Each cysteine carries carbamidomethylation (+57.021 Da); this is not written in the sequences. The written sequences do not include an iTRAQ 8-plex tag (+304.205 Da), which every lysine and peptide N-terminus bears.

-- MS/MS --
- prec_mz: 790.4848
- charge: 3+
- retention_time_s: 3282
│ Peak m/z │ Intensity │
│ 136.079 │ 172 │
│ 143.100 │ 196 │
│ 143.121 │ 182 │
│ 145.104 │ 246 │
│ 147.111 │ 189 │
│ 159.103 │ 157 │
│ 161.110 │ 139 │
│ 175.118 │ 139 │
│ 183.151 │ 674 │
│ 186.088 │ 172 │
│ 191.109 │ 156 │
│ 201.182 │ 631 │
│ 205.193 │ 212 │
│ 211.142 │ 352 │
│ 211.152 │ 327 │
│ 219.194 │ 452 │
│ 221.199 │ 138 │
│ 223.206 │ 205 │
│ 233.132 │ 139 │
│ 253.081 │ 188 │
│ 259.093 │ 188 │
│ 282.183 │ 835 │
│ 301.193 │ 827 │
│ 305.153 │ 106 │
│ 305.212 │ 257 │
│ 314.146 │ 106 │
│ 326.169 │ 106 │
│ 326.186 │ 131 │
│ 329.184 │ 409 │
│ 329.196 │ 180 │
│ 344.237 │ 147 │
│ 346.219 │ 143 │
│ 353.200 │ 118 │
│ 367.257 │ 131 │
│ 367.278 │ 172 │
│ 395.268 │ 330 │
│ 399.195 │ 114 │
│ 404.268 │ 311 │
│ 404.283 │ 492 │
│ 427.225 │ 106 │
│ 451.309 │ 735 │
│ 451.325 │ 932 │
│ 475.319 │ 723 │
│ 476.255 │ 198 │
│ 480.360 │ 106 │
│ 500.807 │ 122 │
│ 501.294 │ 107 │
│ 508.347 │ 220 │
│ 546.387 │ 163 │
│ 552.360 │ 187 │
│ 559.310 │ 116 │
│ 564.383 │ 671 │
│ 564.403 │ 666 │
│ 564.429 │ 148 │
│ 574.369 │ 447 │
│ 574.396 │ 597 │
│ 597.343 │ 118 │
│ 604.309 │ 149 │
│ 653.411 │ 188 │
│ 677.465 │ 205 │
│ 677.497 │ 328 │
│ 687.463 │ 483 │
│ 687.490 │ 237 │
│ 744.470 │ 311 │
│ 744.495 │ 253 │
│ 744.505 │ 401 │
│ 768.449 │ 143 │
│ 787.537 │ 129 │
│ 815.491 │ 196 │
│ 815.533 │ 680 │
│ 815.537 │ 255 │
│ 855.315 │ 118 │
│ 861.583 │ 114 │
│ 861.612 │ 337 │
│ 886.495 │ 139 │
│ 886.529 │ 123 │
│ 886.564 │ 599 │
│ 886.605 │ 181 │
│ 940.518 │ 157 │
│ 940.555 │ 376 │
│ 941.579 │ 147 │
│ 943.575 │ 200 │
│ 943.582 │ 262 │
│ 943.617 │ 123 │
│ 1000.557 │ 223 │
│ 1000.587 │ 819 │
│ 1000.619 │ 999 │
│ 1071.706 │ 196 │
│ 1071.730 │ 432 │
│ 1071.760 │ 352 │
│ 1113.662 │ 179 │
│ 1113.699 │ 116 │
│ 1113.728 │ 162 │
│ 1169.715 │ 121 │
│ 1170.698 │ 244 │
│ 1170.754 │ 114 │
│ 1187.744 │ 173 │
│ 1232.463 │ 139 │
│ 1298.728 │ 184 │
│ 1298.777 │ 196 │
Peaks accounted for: 451.325 is y1 +K | 564.403 is y2 +I | 677.497 is y3 +L | 861.612 is y5 +AL | 1071.730 is y7 +PL | 404.283 is b1 +V | 475.319 is b2 +A | 574.396 is b3 +V | 687.463 is b4 +L | 744.495 is b5 +G | 815.533 is b6 +A | 886.564 is b7 +A | 943.582 is b8 +G | 1000.619 is b9 +G | 1113.699 is b10 +I | 1170.698 is b11 +G | 1298.777 is b12 +Q | 546.387 is a3 | 787.537 is a6 | 186.088 is AGG internal | 282.183 is PLA internal | 395.268 is PLAL internal | 508.347 is PLALL internal | 305.212 is cleaved tag
Ranked matches: {"VAVLGAAGGIGQPLALLIK": "high, 99%"}
Chemical formula: C96[13C]14H193N27[15N]2O27; Calculated monoisotopic mass: 2368.5031 Da; Share of listed intensity explained: 37%; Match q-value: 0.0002; Precursor neutral mass: 2368.433 Da; Order not fixed by the main ion series: P13-L14, A15-L16

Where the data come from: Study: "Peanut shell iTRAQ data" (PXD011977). The analysed material came from Arachis hypogaea. Experimental condition: run type: fraction series; material: shell; extract: high-pH reversed-phase peptide fraction; itraq channels: mixed treatment conditions. Protease for the digest: trypsin. Data acquired on TripleTOF 5600.